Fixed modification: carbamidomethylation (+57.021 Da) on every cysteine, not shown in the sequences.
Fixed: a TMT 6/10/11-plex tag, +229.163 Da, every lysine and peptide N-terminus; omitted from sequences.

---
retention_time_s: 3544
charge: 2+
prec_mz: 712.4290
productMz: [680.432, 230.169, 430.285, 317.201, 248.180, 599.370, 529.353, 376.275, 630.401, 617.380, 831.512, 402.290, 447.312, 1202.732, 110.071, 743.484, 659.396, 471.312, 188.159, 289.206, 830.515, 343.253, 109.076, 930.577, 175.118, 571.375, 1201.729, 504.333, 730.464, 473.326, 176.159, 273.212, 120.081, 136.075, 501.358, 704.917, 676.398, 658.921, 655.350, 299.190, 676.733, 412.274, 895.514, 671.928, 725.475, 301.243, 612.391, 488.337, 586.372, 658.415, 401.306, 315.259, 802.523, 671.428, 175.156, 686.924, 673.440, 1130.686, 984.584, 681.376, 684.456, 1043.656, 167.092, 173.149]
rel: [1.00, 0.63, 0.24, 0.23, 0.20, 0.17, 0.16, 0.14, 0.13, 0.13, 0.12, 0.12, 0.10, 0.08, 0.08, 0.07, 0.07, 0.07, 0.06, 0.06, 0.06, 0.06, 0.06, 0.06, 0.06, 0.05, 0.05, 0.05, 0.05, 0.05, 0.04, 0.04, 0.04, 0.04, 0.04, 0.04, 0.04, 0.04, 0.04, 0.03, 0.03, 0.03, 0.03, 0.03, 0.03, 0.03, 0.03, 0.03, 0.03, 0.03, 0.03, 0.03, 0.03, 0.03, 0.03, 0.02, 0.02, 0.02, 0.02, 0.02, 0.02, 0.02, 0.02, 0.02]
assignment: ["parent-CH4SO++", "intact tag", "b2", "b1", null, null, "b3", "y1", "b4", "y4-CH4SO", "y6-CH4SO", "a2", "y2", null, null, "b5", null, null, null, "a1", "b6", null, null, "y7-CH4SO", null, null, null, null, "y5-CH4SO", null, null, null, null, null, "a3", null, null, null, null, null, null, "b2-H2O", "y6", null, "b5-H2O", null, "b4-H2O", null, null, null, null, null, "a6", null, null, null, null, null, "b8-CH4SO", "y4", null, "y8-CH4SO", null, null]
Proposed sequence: SIVTLSM[Oxidation]AK (confidence 99%)
Molecular formula: C57[13C]8H116N12[15N]2O18S | Calculated mass: 1422.8522 Da | Matched intensity: 65% | Bonds covered: 8 of 8 | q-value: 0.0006 | Order not shown by the fragments: none

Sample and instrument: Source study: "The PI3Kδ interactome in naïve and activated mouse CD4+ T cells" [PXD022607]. The sample derives from Mus musculus. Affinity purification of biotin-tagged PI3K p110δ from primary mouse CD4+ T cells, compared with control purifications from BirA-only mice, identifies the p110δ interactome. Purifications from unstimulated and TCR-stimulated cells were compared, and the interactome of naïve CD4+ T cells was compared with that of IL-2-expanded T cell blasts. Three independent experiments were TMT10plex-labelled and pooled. The sample: material: CD4+ T cell blasts; extract: streptavidin affinity purification; mixed: p110δ-AviTag vs control pull-down, unstimulated vs TCR-stimulated. Digestion of the proteins employed trypsin. Fragmentation was carried out by HCD, with Q Exactive Plus as the instrument.